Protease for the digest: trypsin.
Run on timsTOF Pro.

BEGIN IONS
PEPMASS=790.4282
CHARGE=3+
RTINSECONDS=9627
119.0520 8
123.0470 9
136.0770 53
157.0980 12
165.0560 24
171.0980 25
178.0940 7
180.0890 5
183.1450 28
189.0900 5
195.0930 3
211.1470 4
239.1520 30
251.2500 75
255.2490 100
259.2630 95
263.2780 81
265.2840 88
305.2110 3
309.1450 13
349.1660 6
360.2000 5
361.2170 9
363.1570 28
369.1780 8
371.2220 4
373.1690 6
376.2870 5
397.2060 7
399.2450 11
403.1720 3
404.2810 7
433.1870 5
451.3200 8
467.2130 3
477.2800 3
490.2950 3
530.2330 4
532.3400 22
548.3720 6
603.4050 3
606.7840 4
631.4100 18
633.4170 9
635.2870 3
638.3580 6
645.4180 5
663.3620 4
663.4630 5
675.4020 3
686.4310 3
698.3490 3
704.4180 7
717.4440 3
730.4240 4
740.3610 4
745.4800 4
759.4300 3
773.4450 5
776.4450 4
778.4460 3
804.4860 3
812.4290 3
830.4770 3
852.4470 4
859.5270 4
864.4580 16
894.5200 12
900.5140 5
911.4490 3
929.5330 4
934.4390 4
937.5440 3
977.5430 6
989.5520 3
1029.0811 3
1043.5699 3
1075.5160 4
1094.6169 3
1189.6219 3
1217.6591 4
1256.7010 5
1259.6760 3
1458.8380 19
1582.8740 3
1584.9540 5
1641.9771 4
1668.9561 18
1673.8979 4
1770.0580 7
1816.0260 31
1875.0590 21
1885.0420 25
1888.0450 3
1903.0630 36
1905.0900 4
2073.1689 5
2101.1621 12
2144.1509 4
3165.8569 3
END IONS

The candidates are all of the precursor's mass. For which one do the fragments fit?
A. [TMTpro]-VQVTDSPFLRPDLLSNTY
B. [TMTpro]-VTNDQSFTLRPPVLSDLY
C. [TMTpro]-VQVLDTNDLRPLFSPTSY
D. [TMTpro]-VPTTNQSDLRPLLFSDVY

Answer C: [TMTpro]-VQVLDTNDLRPLFSPTSY.

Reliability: 99%
Peak annotations:
y4: 467.2130
y8: 911.4490
b1 +[TMTpro]-V: 404.2810
b2 +Q: 532.3400
b3 +V: 631.4100
b5 +LD: 859.5270
b8 +TND: 1189.6219
b10 +LR: 1458.8380
b11^2 +P: 778.4460
b12 +L: 1668.9561
b13 +F: 1816.0260
b14 +S: 1903.0630
b16 +PT: 2101.1621
b14-H2O: 1885.0420
a1: 376.2870
a14: 1875.0590
a16: 2073.1689
internal-SPTS: 373.1690
immonium Y: 136.0770